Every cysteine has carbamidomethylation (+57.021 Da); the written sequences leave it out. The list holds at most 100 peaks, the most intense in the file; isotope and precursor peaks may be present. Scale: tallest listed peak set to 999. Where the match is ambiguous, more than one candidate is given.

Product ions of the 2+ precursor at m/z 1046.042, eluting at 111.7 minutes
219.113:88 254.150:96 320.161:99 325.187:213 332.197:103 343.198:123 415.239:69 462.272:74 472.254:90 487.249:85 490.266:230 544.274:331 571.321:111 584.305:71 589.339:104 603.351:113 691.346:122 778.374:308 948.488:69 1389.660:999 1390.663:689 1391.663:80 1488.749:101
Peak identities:
m/z 1389.660: y14
m/z 1390.663: y14 13C
m/z 544.274: y5
m/z 778.374: y7
m/z 490.266: b5
m/z 325.187: b4-H2O
m/z 343.198: b4
m/z 691.346: y6
m/z 603.351: b6
m/z 332.197: internal-AFL
m/z 1488.749: y15
m/z 320.161: internal-TAF
m/z 254.150: b3-H2O
m/z 472.254: b5-H2O
m/z 219.113: internal-AF
m/z 487.249: y4
m/z 1391.663: y14 13C2
m/z 462.272: a5
m/z 948.488: y9
Match: GITAFLVPGDATGLSFGPNEK
Reliability: 90%
PTMs: none
Molecular formula: C95H147N23O30
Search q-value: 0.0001
Precursor neutral mass: 2090.069 Da
Order taken from the database: G1-A4, P8-T12, G13-L14, P18-K21

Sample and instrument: Species sampled: Microbacterium sp. LEw-1055. Sample details: strain: Viu22. The digestion used trypsin. Which instrument? Q Exactive HF.